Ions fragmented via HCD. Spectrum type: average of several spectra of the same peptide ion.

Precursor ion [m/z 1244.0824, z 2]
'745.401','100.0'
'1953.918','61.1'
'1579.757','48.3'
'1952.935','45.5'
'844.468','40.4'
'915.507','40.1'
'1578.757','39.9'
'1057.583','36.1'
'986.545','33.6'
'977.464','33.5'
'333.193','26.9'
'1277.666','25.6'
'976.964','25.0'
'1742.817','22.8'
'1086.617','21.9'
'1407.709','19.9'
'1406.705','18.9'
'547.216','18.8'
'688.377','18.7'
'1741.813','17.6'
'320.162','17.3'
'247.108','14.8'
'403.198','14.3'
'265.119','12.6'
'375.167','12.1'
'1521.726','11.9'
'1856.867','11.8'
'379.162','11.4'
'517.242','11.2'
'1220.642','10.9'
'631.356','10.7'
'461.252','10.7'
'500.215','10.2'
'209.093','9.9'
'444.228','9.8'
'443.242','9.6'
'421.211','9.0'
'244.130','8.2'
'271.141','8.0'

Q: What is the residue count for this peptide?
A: The peptide has 24 residues.

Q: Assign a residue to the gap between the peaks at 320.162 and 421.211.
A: Difference 101.049, in line with threonine (T) (residue mass 101.048).

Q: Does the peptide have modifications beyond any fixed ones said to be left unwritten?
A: No, none to report.

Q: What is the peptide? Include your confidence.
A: GVYTNPNYGDEGYAAAVGGGLQWK
Confidence: confident, 99%
Also possible: none found

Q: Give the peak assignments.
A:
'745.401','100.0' y7+
'1953.918','61.1' y19+ iso1
'1579.757','48.3' y16+ iso1
'1952.935','45.5' y19+
'844.468','40.4' y8+
'915.507','40.1' y9+
'1578.757','39.9' y16+
'1057.583','36.1' y11+
'986.545','33.6' y10+
'977.464','33.5' y19++ iso1
'333.193','26.9' y2+
'1277.666','25.6' y13+
'976.964','25.0' y19++
'1742.817','22.8' y17+ iso1
'1086.617','21.9' none
'1407.709','19.9' y14+ iso1
'1406.705','18.9' y14+
'547.216','18.8' internal PNYGD
'688.377','18.7' y6+
'1741.813','17.6' y17+
'320.162','17.3' b3+
'247.108','14.8' internal YT-H2O
'403.198','14.3' b4-H2O+
'265.119','12.6' internal YT
'375.167','12.1' internal PNY
'1521.726','11.9' y15+
'1856.867','11.8' none
'379.162','11.4' internal YTN
'517.242','11.2' b5-H2O+
'1220.642','10.9' y12+
'631.356','10.7' y5+
'461.252','10.7' y3+
'500.215','10.2' none
'209.093','9.9' none
'444.228','9.8' y3-NH3+
'443.242','9.6' y3-H2O+
'421.211','9.0' b4+
'244.130','8.2' none
'271.141','8.0' internal VGGG

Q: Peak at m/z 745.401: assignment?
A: Peak at m/z 745.401, assigned y7+: the last 7 residues (GGGLQWK), charge 1+.